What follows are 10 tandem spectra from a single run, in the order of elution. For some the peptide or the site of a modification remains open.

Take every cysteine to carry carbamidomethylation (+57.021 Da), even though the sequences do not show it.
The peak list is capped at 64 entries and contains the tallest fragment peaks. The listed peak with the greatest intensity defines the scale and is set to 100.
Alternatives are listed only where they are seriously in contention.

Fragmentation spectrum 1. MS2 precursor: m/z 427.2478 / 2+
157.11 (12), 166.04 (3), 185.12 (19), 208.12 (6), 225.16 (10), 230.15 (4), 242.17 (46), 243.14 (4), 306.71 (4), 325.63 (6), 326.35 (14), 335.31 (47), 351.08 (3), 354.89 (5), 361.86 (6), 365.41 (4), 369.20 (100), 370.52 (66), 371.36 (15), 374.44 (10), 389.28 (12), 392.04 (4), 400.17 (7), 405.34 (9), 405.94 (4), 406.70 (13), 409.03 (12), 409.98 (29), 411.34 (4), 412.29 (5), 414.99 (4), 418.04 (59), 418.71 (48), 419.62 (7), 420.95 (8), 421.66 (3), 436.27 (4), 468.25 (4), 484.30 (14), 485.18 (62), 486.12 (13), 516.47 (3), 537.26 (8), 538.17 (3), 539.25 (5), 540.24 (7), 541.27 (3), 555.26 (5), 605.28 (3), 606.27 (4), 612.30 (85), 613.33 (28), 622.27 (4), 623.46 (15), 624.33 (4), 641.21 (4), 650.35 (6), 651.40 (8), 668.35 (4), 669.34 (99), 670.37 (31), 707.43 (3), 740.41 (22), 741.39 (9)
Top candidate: IAGGHTLGK
Assignment confidence: very strong, 99%
PTMs: none; Chemical formula: C37H64N12O11; Bond coverage: 7 of 8; Protein match: Catalase-peroxidase 1 (katG1, Q7A978); Cleavage: one end was not made by the enzyme
Peak identities: 157.11 [a2]; 185.12 [b2]; 225.16 [b3-NH3]; 242.17 [b3]; 306.71 [y6++]; 335.31 [y7++]; 400.17 [y4-H2O]; 418.04 [precursor-H2O++]; 436.27 [b5]; 555.26 [y5]; 612.30 [y6]; 613.33 [y6 isotope]; 650.35 [b7]; 651.40 [y7-H2O]; 669.34 [y7]; 670.37 [y7 isotope]; 707.43 [b8]; 740.41 [y8]; 741.39 [y8 isotope]

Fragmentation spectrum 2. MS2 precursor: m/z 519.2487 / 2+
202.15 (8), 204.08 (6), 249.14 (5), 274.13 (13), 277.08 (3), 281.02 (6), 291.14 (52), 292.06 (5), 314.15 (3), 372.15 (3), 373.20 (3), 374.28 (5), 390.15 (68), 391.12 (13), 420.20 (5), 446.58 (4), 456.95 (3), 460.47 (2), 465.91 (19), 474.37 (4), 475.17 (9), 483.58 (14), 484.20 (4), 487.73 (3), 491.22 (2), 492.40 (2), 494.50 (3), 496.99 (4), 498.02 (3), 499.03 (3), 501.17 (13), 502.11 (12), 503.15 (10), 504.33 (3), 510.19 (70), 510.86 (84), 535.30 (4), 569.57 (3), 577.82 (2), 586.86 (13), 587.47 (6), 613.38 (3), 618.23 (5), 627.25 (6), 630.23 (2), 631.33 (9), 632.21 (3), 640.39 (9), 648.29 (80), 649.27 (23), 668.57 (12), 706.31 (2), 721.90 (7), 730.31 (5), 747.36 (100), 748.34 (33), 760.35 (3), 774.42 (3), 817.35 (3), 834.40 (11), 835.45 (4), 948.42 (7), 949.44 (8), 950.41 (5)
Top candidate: YAGQDIVSNA
Assignment confidence: very strong, 99%
PTMs: none; Chemical formula: C44H68N12O17; Bond coverage: 6 of 9; Protein match: Glyceraldehyde-3-phosphate dehydrogenase A (gapA, P0A9B4); Cleavage: one end was not made by the enzyme
Peak identities: 204.08 [y2]; 274.13 [b3-H2O or y3-NH3]; 291.14 [y3]; 372.15 [y4-H2O]; 373.20 [y4-NH3]; 390.15 [y4]; 391.12 [y4 isotope]; 420.20 [b4]; 510.19 [precursor-H2O++]; 535.30 [b5]; 618.23 [y6]; 630.23 [b6-H2O]; 631.33 [b6-NH3]; 632.21 [b6-NH3 isotope]; 648.29 [b6]; 649.27 [b6 isotope]; 730.31 [b7-NH3]; 747.36 [b7]; 748.34 [b7 isotope]; 817.35 [b8-NH3]; 834.40 [b8]; 835.45 [b8 isotope]; 948.42 [b9]

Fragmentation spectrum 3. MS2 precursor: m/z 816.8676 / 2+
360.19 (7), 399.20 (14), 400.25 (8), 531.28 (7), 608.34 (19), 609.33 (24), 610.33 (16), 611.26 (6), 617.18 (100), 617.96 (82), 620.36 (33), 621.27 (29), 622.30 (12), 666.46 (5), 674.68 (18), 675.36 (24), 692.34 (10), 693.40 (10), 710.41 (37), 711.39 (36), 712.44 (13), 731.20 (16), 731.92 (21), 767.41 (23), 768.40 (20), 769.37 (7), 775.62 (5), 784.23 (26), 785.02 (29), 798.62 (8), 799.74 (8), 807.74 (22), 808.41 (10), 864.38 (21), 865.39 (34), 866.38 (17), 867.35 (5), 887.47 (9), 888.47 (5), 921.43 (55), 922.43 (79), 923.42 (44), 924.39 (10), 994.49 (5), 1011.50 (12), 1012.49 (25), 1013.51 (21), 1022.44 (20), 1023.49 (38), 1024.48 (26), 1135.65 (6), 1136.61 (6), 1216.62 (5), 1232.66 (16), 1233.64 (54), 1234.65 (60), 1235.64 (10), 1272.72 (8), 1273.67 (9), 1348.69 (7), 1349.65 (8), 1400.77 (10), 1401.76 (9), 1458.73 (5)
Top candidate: no reliable match

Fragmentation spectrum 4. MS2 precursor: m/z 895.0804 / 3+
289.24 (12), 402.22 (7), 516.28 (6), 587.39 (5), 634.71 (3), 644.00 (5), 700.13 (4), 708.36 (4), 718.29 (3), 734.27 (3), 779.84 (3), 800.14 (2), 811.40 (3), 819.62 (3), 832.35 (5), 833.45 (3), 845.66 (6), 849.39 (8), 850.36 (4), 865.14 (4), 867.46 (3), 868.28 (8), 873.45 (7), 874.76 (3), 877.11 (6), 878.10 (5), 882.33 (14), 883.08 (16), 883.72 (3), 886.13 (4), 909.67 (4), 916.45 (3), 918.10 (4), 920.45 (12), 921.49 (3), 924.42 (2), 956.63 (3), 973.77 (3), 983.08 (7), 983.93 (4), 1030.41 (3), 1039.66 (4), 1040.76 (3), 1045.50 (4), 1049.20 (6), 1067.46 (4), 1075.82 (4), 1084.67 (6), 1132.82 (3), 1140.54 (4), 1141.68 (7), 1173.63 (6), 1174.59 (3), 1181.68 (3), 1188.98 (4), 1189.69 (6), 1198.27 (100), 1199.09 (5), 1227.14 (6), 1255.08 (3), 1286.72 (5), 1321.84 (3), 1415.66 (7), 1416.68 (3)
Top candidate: LPLGDEYQEQLESNFADM[Oxidation]ANIGGR
Assignment confidence: very strong, 99%
PTMs: oxidation on M18; Chemical formula: C114H175N31O42S; Bond coverage: 14 of 23; Protein match: Cytosol aminopeptidase (pepA, P68768)
Peak identities: 289.24 [y3]; 402.22 [y4]; 516.28 [y5]; 587.39 [y6]; 708.36 [b12++]; 832.35 [y8-NH3]; 833.45 [y8-NH3 isotope]; 849.39 [y8]; 850.36 [y8 isotope]; 882.33 [b15++]; 916.45 [b8]; 918.10 [b16++]; 920.45 [y9]; 921.49 [y9 isotope]; 1045.50 [b9]; 1067.46 [y10]; 1084.67 [b19++]; 1141.68 [b20++]; 1173.63 [b10]; 1174.59 [b10 isotope]; 1181.68 [y11]; 1198.27 [b21++]; 1255.08 [b23++]; 1286.72 [b11]; 1415.66 [b12]; 1416.68 [b12 isotope]

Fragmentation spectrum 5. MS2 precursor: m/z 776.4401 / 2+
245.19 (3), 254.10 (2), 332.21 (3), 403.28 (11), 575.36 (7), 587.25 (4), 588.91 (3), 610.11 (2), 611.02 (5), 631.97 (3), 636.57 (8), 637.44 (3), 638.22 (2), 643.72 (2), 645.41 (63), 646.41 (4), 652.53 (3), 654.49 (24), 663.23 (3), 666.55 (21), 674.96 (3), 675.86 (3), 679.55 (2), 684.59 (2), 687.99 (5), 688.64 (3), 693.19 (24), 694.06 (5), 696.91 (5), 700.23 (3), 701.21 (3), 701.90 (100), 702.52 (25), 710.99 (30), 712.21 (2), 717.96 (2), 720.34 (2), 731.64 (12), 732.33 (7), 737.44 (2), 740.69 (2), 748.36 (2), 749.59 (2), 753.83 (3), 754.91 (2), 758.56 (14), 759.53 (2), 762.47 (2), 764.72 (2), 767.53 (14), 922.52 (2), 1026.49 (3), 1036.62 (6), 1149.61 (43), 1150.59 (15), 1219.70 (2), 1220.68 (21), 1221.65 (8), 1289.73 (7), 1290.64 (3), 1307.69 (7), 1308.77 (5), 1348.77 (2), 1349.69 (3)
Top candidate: ITVLVGHDSNIASLL
Assignment confidence: very strong, 98%
PTMs: none; Chemical formula: C69H118N18O22; Bond coverage: 6 of 14; Protein match: Glucose-1-phosphatase (agp, P19926); Cleavage: one end was not made by the enzyme
Peak identities: 245.19 [y2]; 332.21 [y3]; 403.28 [y4]; 645.41 [b13-H2O++]; 654.49 [b13++]; 701.90 [b14-H2O++]; 702.52 [b7-H2O]; 710.99 [b14++ or y14-H2O++]; 767.53 [precursor-H2O++]; 922.52 [b9]; 1026.49 [y10]; 1036.62 [b10]; 1149.61 [b11]; 1150.59 [b11 isotope]; 1220.68 [b12]; 1289.73 [b13-H2O]; 1307.69 [b13]; 1308.77 [b13 isotope]

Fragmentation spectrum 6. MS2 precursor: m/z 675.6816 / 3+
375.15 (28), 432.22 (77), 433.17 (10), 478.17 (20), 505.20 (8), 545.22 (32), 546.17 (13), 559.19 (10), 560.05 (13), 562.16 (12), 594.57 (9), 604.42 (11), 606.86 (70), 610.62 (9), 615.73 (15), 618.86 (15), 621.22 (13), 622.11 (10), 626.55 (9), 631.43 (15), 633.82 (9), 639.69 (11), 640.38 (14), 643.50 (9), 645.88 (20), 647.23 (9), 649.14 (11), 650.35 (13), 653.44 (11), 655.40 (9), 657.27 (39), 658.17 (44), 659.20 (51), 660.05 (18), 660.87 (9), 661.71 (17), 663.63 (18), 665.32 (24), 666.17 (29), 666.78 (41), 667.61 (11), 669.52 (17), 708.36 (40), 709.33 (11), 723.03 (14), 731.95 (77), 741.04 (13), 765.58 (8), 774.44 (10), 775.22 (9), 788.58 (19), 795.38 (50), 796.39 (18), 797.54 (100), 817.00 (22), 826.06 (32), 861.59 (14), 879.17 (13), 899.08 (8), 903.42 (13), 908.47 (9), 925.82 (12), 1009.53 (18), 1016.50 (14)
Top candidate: SM[Dioxidation]LNPGSALLTLSYLGAER
Assignment confidence: strong, 85%
Runners-up: something unlisted [very weak, 15%]
PTMs: dioxidation on M2; Chemical formula: C87H145N23O30S; Bond coverage: 10 of 18; Protein match: Enoyl-[acyl-carrier-protein] reductase [NADH] FabI (fabI, P0AEK5)
Peak identities: 375.15 [y3]; 432.22 [y4]; 433.17 [y4 isotope]; 478.17 [b4]; 505.20 [y9++]; 545.22 [y5]; 546.17 [y5 isotope]; 559.19 [b11++]; 606.86 [b12-H2O++]; 615.73 [b12++]; 659.20 [b13++]; 708.36 [y6]; 709.33 [y6 isotope]; 731.95 [b14-H2O++]; 741.04 [b14++]; 774.44 [y15++]; 795.38 [y7]; 796.39 [y7 isotope]; 797.54 [b15++]; 826.06 [b16++]; 861.59 [b17++]; 903.42 [b9]; 908.47 [y8]; 1009.53 [y9]; 1016.50 [b10]

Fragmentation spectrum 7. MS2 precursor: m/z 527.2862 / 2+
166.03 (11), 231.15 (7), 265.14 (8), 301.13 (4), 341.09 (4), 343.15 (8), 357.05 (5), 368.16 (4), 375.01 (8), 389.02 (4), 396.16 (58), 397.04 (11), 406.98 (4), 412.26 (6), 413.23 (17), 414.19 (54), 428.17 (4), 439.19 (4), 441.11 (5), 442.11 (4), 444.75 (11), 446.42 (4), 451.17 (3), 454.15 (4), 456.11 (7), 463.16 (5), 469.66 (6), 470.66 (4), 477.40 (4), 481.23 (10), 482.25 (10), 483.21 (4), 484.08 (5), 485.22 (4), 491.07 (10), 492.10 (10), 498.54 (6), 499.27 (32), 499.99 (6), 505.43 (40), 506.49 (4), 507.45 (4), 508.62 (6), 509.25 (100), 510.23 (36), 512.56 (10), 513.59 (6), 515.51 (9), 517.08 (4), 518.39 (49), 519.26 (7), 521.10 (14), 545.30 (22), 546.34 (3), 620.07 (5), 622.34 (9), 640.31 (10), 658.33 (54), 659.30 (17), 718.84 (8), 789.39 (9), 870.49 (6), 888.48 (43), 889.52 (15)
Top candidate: VSTGSLIMVF
Assignment confidence: very strong, 99%
PTMs: none; Chemical formula: C48H80N10O14S; Bond coverage: 5 of 9; Protein match: Dihydrolipoyllysine-residue acetyltransferase component of pyruvate dehydrogenase complex (aceF, P06959); Cleavage: one end was not made by the enzyme
Peak identities: 166.03 [y1]; 265.14 [y2]; 396.16 [y3]; 397.04 [y3 isotope]; 414.19 [b5-H2O]; 509.25 [y4]; 510.23 [y4 isotope]; 518.39 [precursor-H2O++]; 545.30 [b6]; 546.34 [b6 isotope]; 622.34 [y5]; 640.31 [b7-H2O]; 658.33 [b7]; 659.30 [b7 isotope]; 789.39 [b8]; 870.49 [b9-H2O]; 888.48 [b9]; 889.52 [b9 isotope]

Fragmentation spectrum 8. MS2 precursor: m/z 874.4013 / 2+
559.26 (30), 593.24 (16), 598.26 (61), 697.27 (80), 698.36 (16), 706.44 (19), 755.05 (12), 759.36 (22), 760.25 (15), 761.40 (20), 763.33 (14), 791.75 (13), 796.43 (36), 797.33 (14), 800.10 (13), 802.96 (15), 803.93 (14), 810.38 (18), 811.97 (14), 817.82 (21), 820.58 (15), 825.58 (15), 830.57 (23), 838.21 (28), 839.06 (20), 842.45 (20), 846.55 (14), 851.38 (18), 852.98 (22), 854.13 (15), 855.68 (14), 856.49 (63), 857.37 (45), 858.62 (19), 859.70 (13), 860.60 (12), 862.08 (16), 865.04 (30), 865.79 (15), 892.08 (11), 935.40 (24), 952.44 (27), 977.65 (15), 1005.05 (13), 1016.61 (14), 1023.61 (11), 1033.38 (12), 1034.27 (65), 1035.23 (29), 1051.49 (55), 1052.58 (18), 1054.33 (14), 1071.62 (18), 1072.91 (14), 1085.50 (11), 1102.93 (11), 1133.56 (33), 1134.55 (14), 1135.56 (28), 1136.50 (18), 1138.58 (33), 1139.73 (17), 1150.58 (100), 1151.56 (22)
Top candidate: GANFGYDNLVVDM[Oxidation]LGF
Assignment confidence: strong, 90%
PTMs: oxidation on M13; Chemical formula: C79H114N18O25S; Bond coverage: 5 of 15; Protein match: 2-dehydro-3-deoxyphosphooctonate aldolase (kdsA, Q8XDE7); Cleavage: one end was not made by the enzyme
Peak identities: 593.24 [b6-NH3]; 598.26 [y5]; 697.27 [y6]; 698.36 [y6 isotope]; 796.43 [y7]; 797.33 [y7 isotope]; 935.40 [b9-NH3]; 952.44 [b9]; 1023.61 [y9]; 1051.49 [b10]; 1052.58 [b10 isotope]; 1133.56 [b11-NH3]; 1134.55 [b11-NH3 isotope]; 1138.58 [y10]; 1139.73 [y10 isotope]; 1150.58 [b11]; 1151.56 [b11 isotope]

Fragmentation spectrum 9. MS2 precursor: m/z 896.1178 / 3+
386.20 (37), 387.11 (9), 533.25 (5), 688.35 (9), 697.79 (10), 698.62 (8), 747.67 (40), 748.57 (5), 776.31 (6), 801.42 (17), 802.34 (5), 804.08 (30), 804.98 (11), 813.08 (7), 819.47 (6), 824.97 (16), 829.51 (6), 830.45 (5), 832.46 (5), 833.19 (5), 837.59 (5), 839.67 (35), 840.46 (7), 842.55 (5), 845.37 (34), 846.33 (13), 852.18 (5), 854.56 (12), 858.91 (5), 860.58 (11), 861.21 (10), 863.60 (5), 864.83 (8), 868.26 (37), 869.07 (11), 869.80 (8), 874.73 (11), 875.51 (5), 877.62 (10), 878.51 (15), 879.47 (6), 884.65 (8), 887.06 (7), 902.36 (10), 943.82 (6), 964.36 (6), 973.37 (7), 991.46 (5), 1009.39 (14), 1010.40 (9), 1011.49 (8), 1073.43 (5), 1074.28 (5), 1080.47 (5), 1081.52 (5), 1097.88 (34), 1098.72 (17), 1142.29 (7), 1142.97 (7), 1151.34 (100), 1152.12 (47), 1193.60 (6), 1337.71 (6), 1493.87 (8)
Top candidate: M[Oxidation]VAELQLPINVIGVLAGCENM[Dioxidation]PGGR
Assignment confidence: very weak, 35%
Runners-up: something unlisted [moderate, 65%]
Peak identities: 386.20 [y4]; 387.11 [y4 isotope]; 688.35 [b6]; 697.79 [b13++]; 747.67 [b14++]; 801.42 [b7]; 802.34 [b7 isotope]; 804.08 [b15++]; 829.51 [y16-H2O++]; 839.67 [b16++]; 868.26 [b17++]; 1009.39 [y9]; 1010.40 [y9 isotope]; 1080.47 [y10]; 1151.34 [b21++]; 1193.60 [y11]; 1337.71 [b12]; 1493.87 [b14]

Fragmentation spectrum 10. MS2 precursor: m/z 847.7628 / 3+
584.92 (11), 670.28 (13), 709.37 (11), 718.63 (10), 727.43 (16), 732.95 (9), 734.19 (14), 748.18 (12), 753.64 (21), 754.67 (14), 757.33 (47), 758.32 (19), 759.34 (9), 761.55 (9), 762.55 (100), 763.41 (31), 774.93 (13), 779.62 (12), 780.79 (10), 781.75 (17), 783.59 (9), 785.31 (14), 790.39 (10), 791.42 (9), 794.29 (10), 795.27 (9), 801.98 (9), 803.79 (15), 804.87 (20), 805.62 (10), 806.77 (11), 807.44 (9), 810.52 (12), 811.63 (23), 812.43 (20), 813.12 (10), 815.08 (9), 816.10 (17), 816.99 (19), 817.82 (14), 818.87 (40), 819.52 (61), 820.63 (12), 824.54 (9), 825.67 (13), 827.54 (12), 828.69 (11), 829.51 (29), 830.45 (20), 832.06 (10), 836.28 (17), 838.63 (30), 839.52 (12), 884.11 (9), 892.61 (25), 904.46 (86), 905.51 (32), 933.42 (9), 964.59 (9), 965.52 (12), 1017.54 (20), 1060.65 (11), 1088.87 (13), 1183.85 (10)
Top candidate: QNLEGNALEQAVANAIFPQEDLR isolated at M+1
Assignment confidence: weak, 60%
Runners-up: something unlisted [weak, 40%]
Peak identities: 584.92 [b11++]; 709.37 [b7-H2O]; 727.43 [b7]; 757.33 [y6]; 758.32 [y6 isotope]; 762.55 [b15++]; 818.87 [b16++]; 892.61 [b17++]; 904.46 [y7]; 905.51 [y7 isotope]; 1017.54 [y8]; 1183.85 [b22++]

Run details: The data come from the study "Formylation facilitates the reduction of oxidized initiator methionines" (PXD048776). Species sampled: Escherichia coli. Conditions of this sample: method: C18 nanoLC, Orbitrap Fusion Lumos, positive mode, DDA CID. The protease here was trypsin. Fragmentation method: CID. Fragment masses are of low resolution, good to about 0.5 m/z.